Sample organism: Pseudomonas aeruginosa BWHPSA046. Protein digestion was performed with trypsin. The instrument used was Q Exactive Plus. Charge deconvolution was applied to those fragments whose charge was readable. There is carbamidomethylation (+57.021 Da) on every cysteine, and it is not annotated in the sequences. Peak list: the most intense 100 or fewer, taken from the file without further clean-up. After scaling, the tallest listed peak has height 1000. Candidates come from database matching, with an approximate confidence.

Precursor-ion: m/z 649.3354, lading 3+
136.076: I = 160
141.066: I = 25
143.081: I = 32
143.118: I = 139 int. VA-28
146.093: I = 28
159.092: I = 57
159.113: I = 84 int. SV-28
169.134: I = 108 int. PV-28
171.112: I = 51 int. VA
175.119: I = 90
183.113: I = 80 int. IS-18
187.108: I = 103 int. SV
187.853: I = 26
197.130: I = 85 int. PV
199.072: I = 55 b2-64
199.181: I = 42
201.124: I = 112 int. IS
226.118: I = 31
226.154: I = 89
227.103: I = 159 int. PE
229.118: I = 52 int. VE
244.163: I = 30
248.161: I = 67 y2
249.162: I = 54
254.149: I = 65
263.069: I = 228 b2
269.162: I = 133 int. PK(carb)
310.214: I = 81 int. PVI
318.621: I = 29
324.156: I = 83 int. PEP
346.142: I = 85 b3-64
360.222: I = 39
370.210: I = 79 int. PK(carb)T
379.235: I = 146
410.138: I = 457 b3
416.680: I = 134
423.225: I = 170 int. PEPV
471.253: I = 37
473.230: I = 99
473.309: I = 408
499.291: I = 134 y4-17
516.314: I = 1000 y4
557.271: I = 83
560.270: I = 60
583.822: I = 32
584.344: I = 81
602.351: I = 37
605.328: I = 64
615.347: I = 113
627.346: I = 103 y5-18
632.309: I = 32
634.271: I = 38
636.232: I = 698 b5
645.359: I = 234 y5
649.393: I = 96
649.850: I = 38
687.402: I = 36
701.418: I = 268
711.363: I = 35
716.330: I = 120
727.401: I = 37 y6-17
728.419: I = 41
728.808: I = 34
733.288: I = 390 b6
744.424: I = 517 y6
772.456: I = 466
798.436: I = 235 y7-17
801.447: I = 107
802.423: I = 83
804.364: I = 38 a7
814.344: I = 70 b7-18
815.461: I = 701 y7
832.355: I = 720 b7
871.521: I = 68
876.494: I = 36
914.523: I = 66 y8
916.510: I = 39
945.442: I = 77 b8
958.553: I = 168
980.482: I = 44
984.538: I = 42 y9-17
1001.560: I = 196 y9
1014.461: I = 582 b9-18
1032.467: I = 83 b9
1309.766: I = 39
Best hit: M(ox)DFPEPVISVAVEPK(carb)TK (good, 90%)
Modified residues: oxidation on M1 and carbamylation on K15; Chemical formula: C87H140N20O28S; Monoisotopic mass: 1944.9867 Da; Precursor error: -1.2 ppm; Explained intensity: 68%; Backbone bonds with an ion: 12 of 16; From protein: Elongation factor G 1 (fusA, Q9HWD2); Position in protein: 409-425; Organism: Pseudomonas aeruginosa